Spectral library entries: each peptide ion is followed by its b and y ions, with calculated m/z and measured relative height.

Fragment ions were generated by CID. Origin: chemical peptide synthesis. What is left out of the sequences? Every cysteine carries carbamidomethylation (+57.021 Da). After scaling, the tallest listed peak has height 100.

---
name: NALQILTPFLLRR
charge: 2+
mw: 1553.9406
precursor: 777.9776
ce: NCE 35
x: [299.171,331.220,401.258,427.230,444.304,451.782,508.324,540.314,557.388,564.866,628.896,653.398,685.438,690.922,704.457,720.956,754.446,801.509,902.557,998.567,1015.641,1111.651,1128.725,1224.735,1256.784,1369.868,1380.836]
rel_int: [48,4,6,31,6,15,15,34,7,19,28,11,58,4,10,33,23,50,37,100,40,59,21,3,8,1,62]
assignment: ["b3","y2","y6++","b4","y3","y7++","y8++","b5","y4","y9++","y10++","b6","y11++","b12++","y5","y12++","b7","y6","y7","b9","y8","b10","y9","b11","y10","y11","b12"]

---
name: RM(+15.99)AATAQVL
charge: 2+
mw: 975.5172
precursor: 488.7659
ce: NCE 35
x: [231.170,359.229,373.684,423.219,430.266,446.218,547.266,618.303,746.361,845.430]
rel_int: [8,2,11,100,1,2,2,3,26,3]
assignment: ["y2","y3","b7++","b8++","y4","b4","b5","b6","b7","b8"]

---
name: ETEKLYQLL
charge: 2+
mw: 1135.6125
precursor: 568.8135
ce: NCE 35
x: [245.186,360.140,373.245,446.724,453.768,488.235,503.266,504.292,536.308,601.319,649.392,764.383,777.487,892.441,906.529,1005.525]
rel_int: [45,3,48,10,13,6,100,6,35,10,10,19,6,48,13,16]
assignment: ["y2","b3","y3","b7++","y7++","b4","b8++","y8++","y4","b5","y5","b6","y6","b7","y7","b8"]

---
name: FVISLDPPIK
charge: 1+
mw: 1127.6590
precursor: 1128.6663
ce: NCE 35
x: [357.250,454.302,569.329,675.371,769.445,869.477,882.529,982.561]
rel_int: [3,100,3,2,4,2,3,13]
assignment: ["y3","y4","y5","b6","y7","b8","y8","b9"]

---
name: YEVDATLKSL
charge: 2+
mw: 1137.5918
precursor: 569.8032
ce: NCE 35
x: [219.134,293.113,347.229,392.182,423.750,460.313,504.256,507.209,561.361,578.246,632.398,679.293,747.425,792.377,846.493,920.472,975.536,1007.504]
rel_int: [22,64,15,14,3,13,21,10,39,3,16,9,51,29,100,38,5,15]
assignment: ["y2","b2","y3","b3","y8++","y4","b9++","b4","y5","b5","y6","b6","y7","b7","y8","b8","y9","b9"]

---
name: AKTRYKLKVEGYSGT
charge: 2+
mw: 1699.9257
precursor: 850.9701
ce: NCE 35
x: [427.182,457.288,477.251,484.204,495.316,541.298,544.851,609.372,613.246,620.352,637.883,712.315,719.414,748.446,751.404,762.930,791.441,815.452,840.410,861.531,953.494,989.625,1081.589,1088.694,1217.736,1244.652,1274.758]
rel_int: [2,6,1,3,3,2,3,26,8,7,8,10,100,27,11,31,61,5,14,14,10,39,4,39,31,4,3]
assignment: ["y4","b4","y9++","y5","b8++","y10++","b9++","b10++","y6","b5","b11++","y7","b12++","b6","y13++","b13++","b14++","y14++","y8","b7","y9","b8","y10","b9","b10","y11","b11"]

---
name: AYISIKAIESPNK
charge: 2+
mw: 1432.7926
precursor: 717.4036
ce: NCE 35
x: [235.108,261.156,338.705,344.187,348.192,358.208,374.224,379.706,430.766,435.224,443.753,445.241,495.287,500.295,538.803,543.811,548.308,574.283,587.329,600.353,644.351,676.403,687.367,747.440,758.404,860.524,886.499,989.567,999.583,1076.599,1086.615,1173.651,1199.699,1287.694]
rel_int: [9,7,2,6,6,28,1,1,6,17,6,99,5,12,4,29,8,25,8,59,16,14,52,19,83,30,92,100,29,22,54,4,12,23]
assignment: ["b2","y2","b6++","y6++","b3","y3","b7++","y7++","b8++","b4","y8++","y4","b9++","y9++","b10++","y10++","b5","y5","b11++","y11++","b12++","b6","y6","b7","y7","b8","y8","b9","y9","b10","y10","b11","y11","b12"]

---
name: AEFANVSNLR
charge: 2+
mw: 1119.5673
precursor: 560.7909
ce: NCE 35
x: [175.119,201.087,288.203,348.155,402.246,419.193,460.751,489.278,525.272,533.235,588.346,632.304,702.389,719.336,773.426,833.379,920.495,946.463]
rel_int: [3,11,14,16,18,15,78,100,4,35,30,31,58,7,34,7,39,4]
assignment: ["y1","b2","y2","b3","y3","b4","y8++","y4","y9++","b5","y5","b6","y6","b7","y7","b8","y8","b9"]

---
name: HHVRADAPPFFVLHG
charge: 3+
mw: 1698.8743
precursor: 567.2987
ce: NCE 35
x: [213.098,265.651,275.125,286.663,301.169,326.182,358.683,360.197,374.194,394.202,408.724,425.251,442.728,457.250,491.254,492.769,530.295,550.282,585.801,601.332,638.323,663.851,687.857,713.385,716.359,719.388,744.399,781.915,787.396,812.928,816.440,913.493,984.530]
rel_int: [11,1,7,3,2,7,24,4,4,18,15,12,20,21,7,27,91,100,4,3,27,3,65,35,7,5,42,27,13,3,13,8,7]
assignment: ["y2","b4++","b2","y5++","b5++","y3","b6++","y6++","b3","b7++","y7++","y4","b8++","y8++","b9++","y9++","b4","y10++","y11++","b5","b11++","y12++","b12++","y13++","b6","y6","b13++","y14++","b7","b14++","y7","y8","y9"]

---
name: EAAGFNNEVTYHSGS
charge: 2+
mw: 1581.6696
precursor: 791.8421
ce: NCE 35
x: [272.124,387.162,476.214,550.226,554.239,590.257,627.773,651.273,656.284,667.294,691.802,704.300,710.810,727.321,739.321,750.342,833.342,879.384,932.411,993.427,1033.458,1107.470,1196.522,1254.539,1311.560,1333.581,1382.597]
rel_int: [1,18,4,19,2,7,5,100,10,6,52,3,6,4,7,30,4,16,15,21,4,45,4,7,14,2,4]
assignment: ["b3","y4","b5","y5","y10++","b6","y11++","y6","y12++","b12++","y13++","b7","b13++","y14++","b14++","y7","b8","y8","b9","y9","b10","y10","b11","y11","y12","b12","y13"]

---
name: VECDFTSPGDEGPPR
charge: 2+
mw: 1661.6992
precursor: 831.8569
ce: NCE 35
x: [272.172,369.224,389.149,426.246,456.215,504.176,506.738,555.289,580.273,637.786,651.244,670.315,717.801,727.337,752.292,782.323,824.390,839.324,911.422,936.377,993.398,1012.469,1108.425,1159.538,1237.468,1274.565,1294.489,1434.595,1488.595]
rel_int: [2,12,6,31,3,8,2,35,2,2,19,11,66,11,29,14,83,8,100,2,1,62,11,20,15,14,12,6,3]
assignment: ["y2","y3","b3","y4","y9++","b4","y10++","y5","y11++","y12++","b5","y6","y13++","y7","b6","y14++","y8","b7","y9","b8","b9","y10","b10","y11","b11","y12","b12","y13","b14"]